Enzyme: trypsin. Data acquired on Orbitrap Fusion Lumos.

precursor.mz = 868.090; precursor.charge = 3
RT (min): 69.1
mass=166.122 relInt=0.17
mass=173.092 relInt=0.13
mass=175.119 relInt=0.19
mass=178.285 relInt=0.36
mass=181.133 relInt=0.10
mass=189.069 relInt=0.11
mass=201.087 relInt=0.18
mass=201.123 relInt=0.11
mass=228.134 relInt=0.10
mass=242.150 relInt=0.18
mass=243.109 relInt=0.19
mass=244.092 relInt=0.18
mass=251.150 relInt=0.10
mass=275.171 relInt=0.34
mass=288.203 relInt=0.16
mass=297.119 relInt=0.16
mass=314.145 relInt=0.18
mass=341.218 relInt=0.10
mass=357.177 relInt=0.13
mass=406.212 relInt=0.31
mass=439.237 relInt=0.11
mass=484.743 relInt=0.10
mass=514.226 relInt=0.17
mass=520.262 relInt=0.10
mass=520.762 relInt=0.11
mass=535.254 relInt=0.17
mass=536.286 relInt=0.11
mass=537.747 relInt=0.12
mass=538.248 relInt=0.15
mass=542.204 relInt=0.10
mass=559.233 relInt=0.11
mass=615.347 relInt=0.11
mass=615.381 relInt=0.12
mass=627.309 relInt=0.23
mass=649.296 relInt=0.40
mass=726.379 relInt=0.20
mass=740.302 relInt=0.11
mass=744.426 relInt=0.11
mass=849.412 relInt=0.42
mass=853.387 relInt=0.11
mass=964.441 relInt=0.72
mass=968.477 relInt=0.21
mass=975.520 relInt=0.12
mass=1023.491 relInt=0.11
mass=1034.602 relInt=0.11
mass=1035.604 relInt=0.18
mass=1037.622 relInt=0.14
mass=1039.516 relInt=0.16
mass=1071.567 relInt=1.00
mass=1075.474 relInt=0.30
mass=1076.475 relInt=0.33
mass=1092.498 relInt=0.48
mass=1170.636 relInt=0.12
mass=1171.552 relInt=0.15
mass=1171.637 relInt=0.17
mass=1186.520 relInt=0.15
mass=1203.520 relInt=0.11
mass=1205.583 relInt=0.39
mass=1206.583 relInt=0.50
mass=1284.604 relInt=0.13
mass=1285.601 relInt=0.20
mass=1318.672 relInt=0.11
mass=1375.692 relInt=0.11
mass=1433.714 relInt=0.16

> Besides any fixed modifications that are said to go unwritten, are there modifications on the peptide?
Modifications to report: none.

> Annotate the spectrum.
275.171 y3+ +GAK, 406.212 y4+ +M, 535.254 y5+ +E, 649.296 y6+ +N, 849.412 y8+ +SI, 964.441 y9+ +D, 1092.498 y10+ +Q, 1205.583 y11+ +L, 1318.672 y12+ +I, 1375.692 y13+ +G, 201.087 b2+ +AE, 514.226 b5+ +GQQ, 627.309 b6+ +L, 726.379 b7+ +V, 968.477 b9+ +NQ, 1039.516 b10+ +A, 1284.604 b13+ +MGG, 201.123 y2-NH3+, 1075.474 y10-NH3+, 537.747 y10-H2O++, 173.092 a2+, 189.069 int MG, 228.134 int IN, 242.150 int QL, 243.109 int NQ, 244.092 int QD, 314.145 int GQQ, 341.218 int QLV, 357.177 int LQD, 538.248 y10-H2O++ isotope, 1076.475 y10-NH3+ isotope, 1206.583 y11+ isotope, 1285.601 b13+ isotope

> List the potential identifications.
  AEGQQLVNQAMGGILQDSINEMGAK (confidence 99%)

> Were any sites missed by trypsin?
No.

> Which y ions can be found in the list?
y3, y4, y5, y6, y8, y9, y10, y11, y12 and y13.

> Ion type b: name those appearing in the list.
b2, b5, b6, b7, b9, b10 and b13.

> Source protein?
Uncharacterized protein YggN (yggN, P0ADT1), residues 154 to 178.